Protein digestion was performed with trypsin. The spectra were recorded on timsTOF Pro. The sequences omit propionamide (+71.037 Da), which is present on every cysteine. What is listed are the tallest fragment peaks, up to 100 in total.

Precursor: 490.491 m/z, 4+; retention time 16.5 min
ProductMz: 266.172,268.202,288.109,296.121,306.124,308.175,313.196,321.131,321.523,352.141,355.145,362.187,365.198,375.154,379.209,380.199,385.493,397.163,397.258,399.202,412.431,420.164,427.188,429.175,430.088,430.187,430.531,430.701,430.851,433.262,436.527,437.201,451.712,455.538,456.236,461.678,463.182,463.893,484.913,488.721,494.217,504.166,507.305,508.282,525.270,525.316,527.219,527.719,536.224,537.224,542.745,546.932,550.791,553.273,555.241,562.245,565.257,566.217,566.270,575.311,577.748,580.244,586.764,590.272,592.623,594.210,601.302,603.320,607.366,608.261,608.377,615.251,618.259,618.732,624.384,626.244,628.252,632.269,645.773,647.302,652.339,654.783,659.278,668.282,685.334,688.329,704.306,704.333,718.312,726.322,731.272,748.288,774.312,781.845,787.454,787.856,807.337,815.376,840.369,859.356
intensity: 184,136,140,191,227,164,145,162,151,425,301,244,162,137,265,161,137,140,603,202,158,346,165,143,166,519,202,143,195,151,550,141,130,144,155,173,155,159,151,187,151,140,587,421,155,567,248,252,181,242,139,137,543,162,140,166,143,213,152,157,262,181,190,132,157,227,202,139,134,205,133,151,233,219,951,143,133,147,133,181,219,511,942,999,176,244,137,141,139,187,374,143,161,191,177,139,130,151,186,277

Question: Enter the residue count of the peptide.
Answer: 16 residues long.

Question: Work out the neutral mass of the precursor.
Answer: Neutral mass: 1957.935 Da; formula: (m/z − 1.00728) × 4.

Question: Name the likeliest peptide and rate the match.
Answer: (pyro)-QGHNCHKPDTYVQHIK [very strong, 99%]

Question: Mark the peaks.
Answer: [(288.109, "b3-H2O"), (306.124, "b3"), (379.209, "internal QHI"), (397.258, "y3"), (420.164, "b4"), (430.187, "b7++"), (507.305, "y4-H2O"), (525.316, "y4"), (527.219, "b9-H2O++"), (527.719, "b9-H2O++ 13C"), (536.224, "b9++"), (550.791, "y9++"), (566.217, "a5"), (577.748, "b10-H2O++"), (594.210, "b5"), (624.384, "y5"), (659.278, "b11-H2O++"), (668.282, "b11++"), (731.272, "b6"), (781.845, "b13++"), (787.454, "y6"), (859.356, "b7")]

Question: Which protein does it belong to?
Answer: NT-3 growth factor receptor (NTRK3, Q16288), residues 519 to 534.

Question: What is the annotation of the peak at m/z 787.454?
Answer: For m/z 787.454, the assignment is y6: the last 6 residues (YVQHIK), charge 1+.

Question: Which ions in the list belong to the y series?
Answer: y3, y4, y5, y6 and y9.